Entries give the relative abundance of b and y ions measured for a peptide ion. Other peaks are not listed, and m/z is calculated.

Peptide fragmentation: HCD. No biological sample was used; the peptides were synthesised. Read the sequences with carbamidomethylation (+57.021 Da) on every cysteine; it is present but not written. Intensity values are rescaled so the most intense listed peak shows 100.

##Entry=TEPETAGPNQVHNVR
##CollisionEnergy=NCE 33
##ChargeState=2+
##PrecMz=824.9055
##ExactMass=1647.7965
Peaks
175.119/11 [y1], 231.098/14 [b2], 274.187/7 [y2], 328.150/29 [b3]
388.230/17 [y3], 433.733/1 [y7^2], 457.193/1 [b4], 482.260/8 [y8^2]
510.770/16 [y9^2], 525.289/32 [y4], 546.289/8 [y10^2], 558.241/1 [b5]
596.813/20 [y11^2], 624.358/13 [y5], 629.278/2 [b6], 661.334/6 [y12^2]
709.860/100 [y13^2], 752.416/8 [y6], 866.459/4 [y7], 963.512/54 [y8]
1020.533/97 [y9], 1025.453/1 [b10], 1091.570/46 [y10], 1124.522/1 [b11]
1192.618/39 [y11], 1261.581/2 [b12], 1321.661/11 [y12], 1375.624/1 [b13]
1418.714/26 [y13], 1474.692/1 [b14]
//

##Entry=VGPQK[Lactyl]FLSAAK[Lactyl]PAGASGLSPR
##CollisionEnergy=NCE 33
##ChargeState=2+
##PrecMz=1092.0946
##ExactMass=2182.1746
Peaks
157.097/1 [b2], 175.119/3 [y1], 254.150/1 [b3], 272.172/8 [y2]
359.204/6 [y3], 382.208/7 [b4], 529.309/3 [y5], 582.325/8 [b5]
616.341/7 [y6], 687.378/3 [y7], 729.393/6 [b6], 744.400/8 [y8]
815.437/3 [y9], 842.477/5 [b7], 912.490/100 [y10], 1000.546/1 [b9]
1071.583/3 [b10], 1112.606/28 [y11], 1183.643/42 [y12], 1254.680/36 [y13]
1271.699/1 [b11], 1341.712/69 [y14], 1454.796/47 [y15], 1601.865/46 [y16]
1801.981/10 [y17], 1930.039/1 [y18]
//

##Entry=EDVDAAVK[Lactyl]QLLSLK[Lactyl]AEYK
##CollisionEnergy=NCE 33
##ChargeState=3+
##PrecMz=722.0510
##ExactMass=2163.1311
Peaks
147.113/13 [y1], 245.077/22 [b2], 310.176/27 [y2], 344.145/4 [b3]
355.690/2 [y5^2], 412.232/3 [y6^2], 439.219/12 [y3], 450.719/7 [b8^2]
459.172/4 [b4], 510.256/39 [y4], 530.209/7 [b5], 601.246/28 [b6]
700.315/23 [b7], 710.372/44 [y5], 732.919/3 [y11^2], 823.456/26 [y6]
900.431/9 [b8], 910.488/100 [y7], 1023.572/65 [y8], 1028.490/10 [b9]
1136.656/30 [y9], 1141.573/5 [b10], 1264.715/17 [y10], 1464.831/5 [y11]
//

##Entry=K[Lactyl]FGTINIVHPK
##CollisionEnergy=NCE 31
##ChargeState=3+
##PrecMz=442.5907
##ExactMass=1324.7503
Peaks
147.113/14 [y1], 174.600/1 [b2^2], 191.116/4 [y3^2], 240.650/5 [y4^2]
244.166/100 [y2], 297.192/7 [y5^2], 310.176/5 [b5^2], 348.192/38 [b2]
354.214/4 [y6^2], 367.198/2 [b6^2], 381.224/37 [y3], 405.213/26 [b3]
410.756/1 [y7^2], 461.279/1 [y8^2], 473.274/1 [b8^2], 480.293/60 [y4]
489.790/2 [y9^2], 506.261/64 [b4], 593.377/42 [y5], 619.345/15 [b5]
707.420/36 [y6], 733.388/18 [b6], 820.504/5 [y7], 846.472/3 [b7]
921.552/1 [y8], 945.540/1 [b8]
//

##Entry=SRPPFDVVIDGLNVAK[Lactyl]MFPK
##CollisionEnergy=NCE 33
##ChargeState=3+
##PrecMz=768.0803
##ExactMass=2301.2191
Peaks
147.113/68 [y1], 244.166/81 [y2], 391.234/30 [y3], 592.309/18 [b11^2]
700.341/85 [b6], 722.391/26 [y5], 755.407/23 [b14^2], 793.428/82 [y6]
799.410/76 [b7], 892.496/38 [y7], 898.478/100 [b8], 1006.539/46 [y8]
1126.589/26 [b10], 1176.645/21 [y10], 1183.611/65 [b11]
//

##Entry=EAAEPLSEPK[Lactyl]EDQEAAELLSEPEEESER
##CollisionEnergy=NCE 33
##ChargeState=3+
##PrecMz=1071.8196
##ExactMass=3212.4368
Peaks
175.119/69 [y1], 201.087/54 [b2], 272.124/16 [b3], 401.167/21 [b4]
813.362/30 [b14^2], 1145.514/26 [y19^2], 1194.040/100 [y20^2], 1625.718/36 [b14]
//